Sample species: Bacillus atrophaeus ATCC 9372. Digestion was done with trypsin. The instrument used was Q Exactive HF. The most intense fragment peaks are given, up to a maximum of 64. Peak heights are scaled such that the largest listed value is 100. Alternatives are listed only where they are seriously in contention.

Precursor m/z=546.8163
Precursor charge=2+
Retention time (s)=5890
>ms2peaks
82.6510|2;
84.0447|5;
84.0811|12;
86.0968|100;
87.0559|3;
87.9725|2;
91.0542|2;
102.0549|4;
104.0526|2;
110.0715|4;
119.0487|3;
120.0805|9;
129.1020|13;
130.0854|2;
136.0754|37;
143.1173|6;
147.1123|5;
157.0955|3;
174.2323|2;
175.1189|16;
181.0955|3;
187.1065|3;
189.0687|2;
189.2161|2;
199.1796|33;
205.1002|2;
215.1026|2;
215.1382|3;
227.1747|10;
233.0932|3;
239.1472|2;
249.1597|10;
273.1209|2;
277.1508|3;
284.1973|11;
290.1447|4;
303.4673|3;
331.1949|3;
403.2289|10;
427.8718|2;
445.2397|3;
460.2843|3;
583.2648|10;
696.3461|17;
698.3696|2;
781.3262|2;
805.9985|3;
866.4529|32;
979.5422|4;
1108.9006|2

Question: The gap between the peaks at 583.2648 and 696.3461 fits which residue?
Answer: It works out to 113.0813, which fits leucine or isoleucine (L/I) (residue mass 113.0841).

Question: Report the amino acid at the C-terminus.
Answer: Arginine (R)

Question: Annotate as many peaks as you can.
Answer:
immonium L/I: 86.0968
immonium N: 87.0559
immonium M: 104.0526
immonium Y: 136.0754
y1: 175.1189
a2: 199.1796
b2: 227.1747
b3: 284.1973
y4: 583.2648
y5: 696.3461
y7: 866.4529
y8: 979.5422

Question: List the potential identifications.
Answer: ILGIIYMNR [very strong]

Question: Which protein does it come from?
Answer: HTH-type transcriptional regulator (BATR1942_14830, A0ABM5M195), residues 36 to 44.

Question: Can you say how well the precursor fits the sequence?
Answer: +1.7 ppm, based on a calculated m/z of 546.8153.